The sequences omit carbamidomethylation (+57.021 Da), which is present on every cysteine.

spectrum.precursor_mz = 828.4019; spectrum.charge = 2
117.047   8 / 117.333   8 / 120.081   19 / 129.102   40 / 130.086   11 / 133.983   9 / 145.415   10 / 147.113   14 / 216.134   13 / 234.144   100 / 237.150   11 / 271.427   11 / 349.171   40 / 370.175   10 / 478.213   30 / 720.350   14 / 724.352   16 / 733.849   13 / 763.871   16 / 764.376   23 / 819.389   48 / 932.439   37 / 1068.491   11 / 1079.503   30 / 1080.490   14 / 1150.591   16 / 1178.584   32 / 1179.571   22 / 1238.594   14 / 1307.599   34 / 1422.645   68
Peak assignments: 120.081: immonium F | 129.102: y1-H2O | 130.086: y1-NH3 | 147.113: y1 | 216.134: y2-H2O | 234.144: y2 | 349.171: y3 | 478.213: y4 | 724.352: y6 | 763.871: y13++ | 764.376: y13++ isotope | 819.389: precursor-H2O++ | 932.439: b8 | 1079.503: b9 | 1150.591: a10 | 1178.584: b10 | 1422.645: b12
Likeliest peptide: EGFVRDVEFVEDSK [high]
Formula: C73H110N18O26; Calculated mass: 1654.7839 Da; Intensity explained: 74%; Bond coverage: 7 of 13; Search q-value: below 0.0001; Protein: Small ribosomal subunit protein uS8 (rpsH, A0ABM5M3R0)

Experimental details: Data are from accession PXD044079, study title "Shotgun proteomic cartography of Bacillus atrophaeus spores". Species sampled: Bacillus atrophaeus ATCC 9372. Experimental condition: strain: ATCC 9372; material: spores; extract: SDS-PAGE single band, trypsin digest. Protein digestion was performed with trypsin. Recorded on Q Exactive HF.